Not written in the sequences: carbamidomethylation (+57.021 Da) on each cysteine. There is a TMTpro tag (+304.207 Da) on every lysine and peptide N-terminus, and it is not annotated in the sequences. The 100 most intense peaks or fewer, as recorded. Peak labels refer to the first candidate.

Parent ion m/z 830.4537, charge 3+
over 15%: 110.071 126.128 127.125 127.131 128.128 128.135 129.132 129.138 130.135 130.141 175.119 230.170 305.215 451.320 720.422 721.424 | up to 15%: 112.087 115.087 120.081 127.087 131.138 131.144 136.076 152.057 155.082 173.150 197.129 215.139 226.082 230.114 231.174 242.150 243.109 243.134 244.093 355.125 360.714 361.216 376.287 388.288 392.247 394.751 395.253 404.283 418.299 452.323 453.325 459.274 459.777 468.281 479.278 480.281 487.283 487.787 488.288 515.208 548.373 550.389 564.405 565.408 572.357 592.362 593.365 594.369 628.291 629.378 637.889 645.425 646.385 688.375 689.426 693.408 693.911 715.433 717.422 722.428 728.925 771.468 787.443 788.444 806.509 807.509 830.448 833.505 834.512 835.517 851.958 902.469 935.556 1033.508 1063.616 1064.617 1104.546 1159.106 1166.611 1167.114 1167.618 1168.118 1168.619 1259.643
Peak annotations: 175.119 (y1), 688.375 (y6), 787.443 (y7), 902.469 (y8), 1033.508 (y9), 1104.546 (y10), 418.299 (b1), 394.751 (b4(2+)), 572.357 (b7(2+)), 629.378 (b8(2+)), 693.408 (b9(2+)), 728.925 (b10(2+)), 851.958 (b12(2+)), 771.468 (b4-17), 830.448 (precursor(3+)), 112.087 (Imm-R-17), 305.215 (cleaved tag), 126.128 (reporter ion), 127.125 (reporter ion), 127.131 (reporter ion), 128.128 (reporter ion), 128.135 (reporter ion), 129.132 (reporter ion), 129.138 (reporter ion), 130.135 (reporter ion), 130.141 (reporter ion), 131.138 (reporter ion), 131.144 (reporter ion), 395.253 (b4(2+) isotope), 693.911 (b9(2+) isotope), 788.444 (y7 isotope)
Best candidate: IRVDILENQAMDVSNQLAR [high]
PTMs: only the fixed ones | Monoisotopic mass: 2488.3392 Da | Error: +0.0 ppm | Share of listed intensity explained: 67% | Bonds covered: 10 of 18 | Protein match: Glutathione S-transferase Mu 4 (GSTM4, Q03013) | Position in protein: 95-113 | Organism: Homo sapiens | Precursor neutral mass: 2488.339 Da | Order taken from the database: R2-D4, I5-E7, S14-A18

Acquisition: Taxonomy: Homo sapiens. Proteins were subjected to digestion with trypsin. Setup: Orbitrap Exploris 480, HCD.